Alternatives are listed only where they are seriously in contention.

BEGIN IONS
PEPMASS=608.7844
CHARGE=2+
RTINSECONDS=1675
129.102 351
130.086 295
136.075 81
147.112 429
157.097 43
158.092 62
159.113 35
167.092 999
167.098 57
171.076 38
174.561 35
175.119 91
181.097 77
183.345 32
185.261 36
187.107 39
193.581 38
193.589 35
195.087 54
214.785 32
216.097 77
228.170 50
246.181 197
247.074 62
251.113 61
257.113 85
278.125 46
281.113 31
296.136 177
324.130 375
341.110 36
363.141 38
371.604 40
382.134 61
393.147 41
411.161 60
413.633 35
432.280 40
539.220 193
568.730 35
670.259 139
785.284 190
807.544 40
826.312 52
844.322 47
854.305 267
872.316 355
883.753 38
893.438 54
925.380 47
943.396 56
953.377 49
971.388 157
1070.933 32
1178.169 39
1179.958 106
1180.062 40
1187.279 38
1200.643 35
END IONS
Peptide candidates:
  [+57.0215]-HESQMDSVVK | 0.75
  H[+57.0215]ESQMDSVVK | 0.15
These differ only in where the modification sits.
Organism: Homo sapiens
Assigned peaks under the best match:
ion	m/z
y1-H2O	129.102
y1-NH3	130.086
y1	147.112
internal SV-CO	159.113
a1	167.092
internal SV	187.107
b1	195.087
internal SQ	216.097
y2-H2O	228.170
y2	246.181
internal MD	247.074
a2	296.136
b2	324.130
b6 2+	393.147
b3	411.161
y4	432.280
b4	539.220
b5	670.259
b6	785.284
a7	844.322
b7-H2O	854.305
b7	872.316
y8	893.438
a8	943.396
b8-H2O	953.377
b8	971.388

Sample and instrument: Sampled organism(s): Homo sapiens. Digestion of the proteins employed trypsin. Mass spectrometer Q Exactive HF, fragmentation HCD.